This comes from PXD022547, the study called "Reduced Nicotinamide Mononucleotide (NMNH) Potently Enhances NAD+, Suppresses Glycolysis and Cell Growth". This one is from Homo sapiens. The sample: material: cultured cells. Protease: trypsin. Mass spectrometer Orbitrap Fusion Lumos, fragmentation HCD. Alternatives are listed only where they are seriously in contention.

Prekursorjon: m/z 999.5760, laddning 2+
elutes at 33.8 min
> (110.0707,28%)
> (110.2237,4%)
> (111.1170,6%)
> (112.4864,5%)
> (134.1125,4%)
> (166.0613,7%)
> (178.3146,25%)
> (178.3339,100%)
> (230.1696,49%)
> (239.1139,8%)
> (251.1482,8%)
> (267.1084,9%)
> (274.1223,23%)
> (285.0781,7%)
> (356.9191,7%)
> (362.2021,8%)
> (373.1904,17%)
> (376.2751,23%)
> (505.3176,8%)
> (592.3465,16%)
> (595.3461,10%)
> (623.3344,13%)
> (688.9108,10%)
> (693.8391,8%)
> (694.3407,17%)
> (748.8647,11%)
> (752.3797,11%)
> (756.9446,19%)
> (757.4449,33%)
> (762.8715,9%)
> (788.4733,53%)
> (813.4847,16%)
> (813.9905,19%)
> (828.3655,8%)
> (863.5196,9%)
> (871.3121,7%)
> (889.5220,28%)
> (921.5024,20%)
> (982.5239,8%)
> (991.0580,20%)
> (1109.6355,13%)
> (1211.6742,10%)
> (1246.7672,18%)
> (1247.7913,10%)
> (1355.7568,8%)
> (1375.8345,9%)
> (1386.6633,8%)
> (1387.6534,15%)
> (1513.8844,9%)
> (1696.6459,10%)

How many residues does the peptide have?
Its length is 13 residues.

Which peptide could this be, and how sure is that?
LC(+57.02)VLHEK(+229.16)TPVSEK(+229.16) (99%)

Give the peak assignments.
y1 +K(+229.16) at 376.2751, y2 +E at 505.3176, y3 +S at 592.3465, y5 +PV at 788.4733, y6 +T at 889.5220, y7 +K(+229.16) at 1246.7672, y8 +E at 1375.8345, y9++ +H at 756.9446, y10++ +L at 813.4847, b2 +LC(+57.02) at 274.1223, b3 +V at 373.1904, b5 +LH at 623.3344, b6 +E at 752.3797, b7 +K(+229.16) at 1109.6355, p-NH3++ at 991.0580, imm(H) at 110.0707, cleaved tag at 230.1696, y9++ iso1 at 757.4449, y10++ iso1 at 813.9905

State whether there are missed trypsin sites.
Cleavage did not occur after K7; the total is 1.

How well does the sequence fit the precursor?
Against the calculated m/z of 999.5765, the error is -0.5 ppm.

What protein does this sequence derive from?
Albumin (ALB, P02769, Bos taurus), residues 483 to 495.

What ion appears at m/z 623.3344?
m/z 623.3344: b5, the first 5 residues (LCVLH), charge 1+.